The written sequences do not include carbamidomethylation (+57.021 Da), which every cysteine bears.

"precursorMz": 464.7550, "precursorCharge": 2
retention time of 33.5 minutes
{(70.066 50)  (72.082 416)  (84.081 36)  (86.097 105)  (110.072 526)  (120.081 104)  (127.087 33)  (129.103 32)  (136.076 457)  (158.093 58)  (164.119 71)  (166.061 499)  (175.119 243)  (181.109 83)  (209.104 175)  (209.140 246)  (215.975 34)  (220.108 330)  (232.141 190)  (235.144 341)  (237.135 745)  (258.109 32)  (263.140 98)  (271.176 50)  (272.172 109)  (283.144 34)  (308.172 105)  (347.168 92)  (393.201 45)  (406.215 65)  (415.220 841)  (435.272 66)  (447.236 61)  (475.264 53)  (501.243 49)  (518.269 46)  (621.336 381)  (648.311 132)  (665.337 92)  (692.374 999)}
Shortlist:
1) VHAGEFLR (0.99)
Error: +3.0 ppm
Share of listed intensity explained: 65%
Bond coverage: 5 of 7
Observed mass: 927.495 Da
Explained peaks:
{(70.066 50) [?]  (72.082 416) [imm(V)]  (84.081 36) [?]  (86.097 105) [imm(L/I)]  (110.072 526) [imm(H)]  (120.081 104) [imm(F)]  (127.087 33) [?]  (129.103 32) [?]  (136.076 457) [?]  (158.093 58) [y1-NH3]  (164.119 71) [?]  (166.061 499) [?]  (175.119 243) [y1]  (181.109 83) [internal-HA-CO]  (209.104 175) [internal-HA]  (209.140 246) [a2]  (215.975 34) [?]  (220.108 330) [?]  (232.141 190) [?]  (235.144 341) [?]  (237.135 745) [b2]  (258.109 32) [internal-AGE]  (263.140 98) [?]  (271.176 50) [y2-NH3]  (272.172 109) [?]  (283.144 34) [?]  (308.172 105) [b3]  (347.168 92) [?]  (393.201 45) [?]  (406.215 65) [y7-H2O++]  (415.220 841) [y7++]  (435.272 66) [y3]  (447.236 61) [?]  (475.264 53) [?]  (501.243 49) [?]  (518.269 46) [?]  (621.336 381) [y5]  (648.311 132) [?]  (665.337 92) [?]  (692.374 999) [y6]}

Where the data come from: Organism: Methanococcus maripaludis. The study asks which genes and proteins of the methanogenic archaeon Methanococcus maripaludis respond to selenium supply. Five replicate cultures grown with selenite (culture 0) were serially passaged eight times in selenium-free medium (cultures 1 to 8), and the proteome and transcriptome of selenium-adequate and selenium-depleted cells were compared. Selenium sources and putative transporter mutants were further tested with a reporter strain. Experimental condition: strain: JJ (DSM 2067); genome: CP026606; material: cells; medium: McSe medium. Proteins were digested with trypsin. The fragmentation method was HCD, and the measurements were made on Q Exactive.